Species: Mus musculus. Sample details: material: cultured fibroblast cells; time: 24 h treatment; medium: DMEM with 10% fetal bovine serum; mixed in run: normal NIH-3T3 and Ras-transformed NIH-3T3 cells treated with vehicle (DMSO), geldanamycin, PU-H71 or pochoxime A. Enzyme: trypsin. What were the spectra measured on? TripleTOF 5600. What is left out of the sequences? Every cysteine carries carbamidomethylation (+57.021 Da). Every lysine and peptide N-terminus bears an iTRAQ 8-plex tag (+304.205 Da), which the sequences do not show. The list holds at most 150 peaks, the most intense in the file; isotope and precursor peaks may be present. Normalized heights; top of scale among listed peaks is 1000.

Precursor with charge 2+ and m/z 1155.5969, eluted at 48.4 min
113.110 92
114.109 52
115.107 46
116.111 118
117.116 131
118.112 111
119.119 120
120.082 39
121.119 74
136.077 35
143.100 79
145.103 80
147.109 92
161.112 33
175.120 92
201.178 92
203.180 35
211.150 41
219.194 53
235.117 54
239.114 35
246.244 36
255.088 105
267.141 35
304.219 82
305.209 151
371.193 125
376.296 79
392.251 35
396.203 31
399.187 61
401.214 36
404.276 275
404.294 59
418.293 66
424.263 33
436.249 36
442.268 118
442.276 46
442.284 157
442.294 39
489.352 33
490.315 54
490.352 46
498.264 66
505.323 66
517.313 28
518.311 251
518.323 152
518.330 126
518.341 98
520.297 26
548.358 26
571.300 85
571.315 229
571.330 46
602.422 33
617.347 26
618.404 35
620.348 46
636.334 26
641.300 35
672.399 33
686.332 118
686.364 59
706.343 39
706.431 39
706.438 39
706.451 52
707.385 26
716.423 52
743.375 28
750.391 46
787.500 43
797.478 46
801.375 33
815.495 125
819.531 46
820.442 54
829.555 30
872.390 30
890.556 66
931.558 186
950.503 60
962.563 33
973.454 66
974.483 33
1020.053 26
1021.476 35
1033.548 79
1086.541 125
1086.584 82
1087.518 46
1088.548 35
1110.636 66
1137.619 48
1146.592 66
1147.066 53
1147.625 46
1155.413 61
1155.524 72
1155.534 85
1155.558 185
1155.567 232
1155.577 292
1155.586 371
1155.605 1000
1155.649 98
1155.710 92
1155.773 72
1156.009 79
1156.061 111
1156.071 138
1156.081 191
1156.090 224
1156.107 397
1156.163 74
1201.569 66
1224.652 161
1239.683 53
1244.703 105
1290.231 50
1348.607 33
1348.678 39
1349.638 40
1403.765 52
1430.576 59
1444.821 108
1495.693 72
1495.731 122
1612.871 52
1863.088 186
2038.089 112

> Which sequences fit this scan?
VNPTVFFDITADDEPLGR
Estimated probability: 99%
Alternatives: none

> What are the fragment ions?
113.110,tag reporter
114.109,tag reporter
115.107,tag reporter
116.111,tag reporter
117.116,tag reporter
118.112,tag reporter
119.119,tag reporter
121.119,tag reporter
175.120,y1
404.276,b1
424.263,y4-H2O
442.276,y4
518.323,b2
571.315,y5
686.332,y6
716.423,b4
787.500,a5
797.478,b5-H2O
801.375,y7
815.495,b5
962.563,b6
973.454,y9
1086.541,y10
1146.592,p-H2O^2
1147.066,p-NH3^2
1155.605,p^2
1201.569,y11
1224.652,b8
1495.693,y13

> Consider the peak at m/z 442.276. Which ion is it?
That peak, m/z 442.276, is y4: the last 4 residues (PLGR), charge 1+.